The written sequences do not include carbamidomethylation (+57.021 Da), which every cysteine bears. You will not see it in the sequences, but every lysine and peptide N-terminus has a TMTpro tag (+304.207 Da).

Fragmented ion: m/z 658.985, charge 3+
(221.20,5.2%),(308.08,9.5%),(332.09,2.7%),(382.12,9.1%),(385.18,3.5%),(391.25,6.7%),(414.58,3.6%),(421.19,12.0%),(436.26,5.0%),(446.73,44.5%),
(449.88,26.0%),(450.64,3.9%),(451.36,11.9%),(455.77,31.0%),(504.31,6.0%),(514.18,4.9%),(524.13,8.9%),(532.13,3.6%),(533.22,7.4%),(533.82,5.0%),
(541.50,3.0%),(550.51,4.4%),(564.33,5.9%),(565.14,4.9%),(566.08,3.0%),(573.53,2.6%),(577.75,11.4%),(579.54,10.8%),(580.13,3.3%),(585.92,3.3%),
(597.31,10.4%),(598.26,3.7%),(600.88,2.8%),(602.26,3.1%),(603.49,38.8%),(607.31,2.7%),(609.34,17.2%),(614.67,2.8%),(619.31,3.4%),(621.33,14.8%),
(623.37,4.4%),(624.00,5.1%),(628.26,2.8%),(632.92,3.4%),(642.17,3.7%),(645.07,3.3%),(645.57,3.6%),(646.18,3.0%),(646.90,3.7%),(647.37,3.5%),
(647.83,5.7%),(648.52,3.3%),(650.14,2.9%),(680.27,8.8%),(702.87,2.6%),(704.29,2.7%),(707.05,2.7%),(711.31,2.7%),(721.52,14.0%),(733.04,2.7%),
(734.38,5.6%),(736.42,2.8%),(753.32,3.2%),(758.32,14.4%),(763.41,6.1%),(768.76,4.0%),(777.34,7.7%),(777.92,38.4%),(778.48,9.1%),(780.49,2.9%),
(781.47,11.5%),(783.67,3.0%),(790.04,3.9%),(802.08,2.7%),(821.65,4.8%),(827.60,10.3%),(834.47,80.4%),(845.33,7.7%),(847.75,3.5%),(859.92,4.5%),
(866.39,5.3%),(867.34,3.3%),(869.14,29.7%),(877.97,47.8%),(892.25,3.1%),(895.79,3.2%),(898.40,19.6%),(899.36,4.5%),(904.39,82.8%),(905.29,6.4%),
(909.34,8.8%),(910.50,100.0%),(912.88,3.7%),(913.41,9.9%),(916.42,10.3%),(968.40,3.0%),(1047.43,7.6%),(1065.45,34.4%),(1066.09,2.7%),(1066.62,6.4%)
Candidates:
1. MEDTEPFSAELLSAM (very high)
Calculated monoisotopic mass: 1973.9287 Da
Share of listed intensity explained: 52%
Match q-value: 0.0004
Protein: Guanine nucleotide-binding protein G(o) subunit alpha (Gnao1, P18872)
Location: 114-128
Species: Mus musculus
Observed mass: 1973.933 Da
Order taken from the database: E2-D3, P6-F7, A9-E10
Ion assignments: y2 at 221.20 | y3 at 308.08 | y4 at 421.19 | b1 at 436.26 | b5^2 at 455.77 | b7^2 at 577.75 | b8^2 at 621.33 | b3 at 680.27 | b10^2 at 721.52 | y7 at 734.38 | b11^2 at 777.92 | b4 at 781.47 | b12^2 at 834.47 | b13-H2O^2 at 869.14 | b13^2 at 877.97 | b14-H2O^2 at 904.39 | b5 at 910.50 | b14^2 at 913.41 | y10 at 1065.45

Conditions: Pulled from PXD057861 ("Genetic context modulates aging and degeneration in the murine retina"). Organism(s): Mus musculus. Protease for the digest: trypsin. Tandem mass spectra were obtained on Orbitrap Eclipse by means of CID fragmentation. Low-resolution MS/MS; allow 0.5 m/z on fragment masses.